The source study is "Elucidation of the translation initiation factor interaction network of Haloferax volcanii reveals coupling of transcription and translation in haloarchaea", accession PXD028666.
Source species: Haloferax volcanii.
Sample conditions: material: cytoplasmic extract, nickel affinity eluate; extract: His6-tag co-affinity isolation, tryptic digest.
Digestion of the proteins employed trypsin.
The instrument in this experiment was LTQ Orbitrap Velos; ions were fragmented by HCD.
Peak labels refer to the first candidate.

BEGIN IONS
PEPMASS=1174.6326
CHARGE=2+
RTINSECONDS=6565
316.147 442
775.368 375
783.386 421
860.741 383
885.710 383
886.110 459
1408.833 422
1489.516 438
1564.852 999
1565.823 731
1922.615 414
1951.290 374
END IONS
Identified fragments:
316.147	b(3)
775.368	y(9)
1564.852	y(17)
Putative peptide: LDSIIGGGAPPGNVVLLAGESGAGAR - uncertain
Measured neutral mass: 2347.251 Da